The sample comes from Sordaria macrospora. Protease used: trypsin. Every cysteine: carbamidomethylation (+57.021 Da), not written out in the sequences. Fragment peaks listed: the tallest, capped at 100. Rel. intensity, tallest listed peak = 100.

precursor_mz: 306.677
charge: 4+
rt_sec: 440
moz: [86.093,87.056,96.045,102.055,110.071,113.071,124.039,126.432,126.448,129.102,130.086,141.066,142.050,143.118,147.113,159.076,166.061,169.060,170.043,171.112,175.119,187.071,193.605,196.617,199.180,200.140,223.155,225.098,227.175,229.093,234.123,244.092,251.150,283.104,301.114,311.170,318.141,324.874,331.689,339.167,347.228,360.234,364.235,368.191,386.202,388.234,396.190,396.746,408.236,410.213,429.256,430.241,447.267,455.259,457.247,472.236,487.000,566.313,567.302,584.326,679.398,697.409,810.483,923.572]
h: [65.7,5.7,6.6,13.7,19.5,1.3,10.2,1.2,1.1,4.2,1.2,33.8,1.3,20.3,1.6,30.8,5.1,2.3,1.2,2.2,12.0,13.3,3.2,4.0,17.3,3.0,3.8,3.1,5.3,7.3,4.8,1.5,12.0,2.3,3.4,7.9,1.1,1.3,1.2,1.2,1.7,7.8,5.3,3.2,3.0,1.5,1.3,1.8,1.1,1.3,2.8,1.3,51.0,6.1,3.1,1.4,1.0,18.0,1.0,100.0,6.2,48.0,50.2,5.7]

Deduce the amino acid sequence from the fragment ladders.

Since the precursor at m/z 306.677 has charge 4+, its neutral mass is 1222.679 Da.

y ladder as read from the C-terminus, with water plus a proton (19.018) as the base:
y1 175.119: +156.101 = R
y3 360.234: +185.115 = a gap consistent with G + K
y4 447.267: +87.033 = S
y5 584.326: +137.059 = H
y6 697.409: +113.083 = L/I
y8 923.572: +226.163 = possibly L/I + L/I
Between the last y ion and the whole peptide (MH+): 300.11 = a gap consistent with H + Y, or N + W

b-ion ladder, read starting at the N-terminus, from a single proton (1.007):
b 187.071: +186.064 = a gap consistent with W, or A + D, or E + G
b 244.092: +57.021 = G
b 301.114: +57.022 = G

The steps fix <186.064>GG<226.163>LHS<185.115>R, where a mass stands for residues that they leave open. Each L may be isoleucine.

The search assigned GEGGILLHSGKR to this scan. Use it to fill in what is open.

The gap of 186.064 is GE, calculated 186.064.
The gap of 226.163 is IL, calculated 226.168.
The gap of 185.115 is GK, calculated 185.116.
Its calculated mass is 1222.678 Da, and the precursor gives 1222.679.

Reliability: 99%
Annotation:
102.055,E immonium
110.071,H immonium
143.118,int GI-CO
159.076,a2
169.060,b2-H2O
171.112,int GI
175.119,y1
187.071,b2
199.180,int IL-CO
223.155,int LH-CO
225.098,int HS
227.175,int IL
244.092,b3
251.150,int LH
283.104,b4-H2O
301.114,b4
360.234,y3
364.235,int LLH
396.190,b5-H2O
396.746,y7-H2O²⁺
410.213,int HSGK
429.256,y4-H2O
430.241,y4-NH3
447.267,y4
566.313,y5-H2O
567.302,y5-NH3
584.326,y5
679.398,y6-H2O
697.409,y6
923.572,y8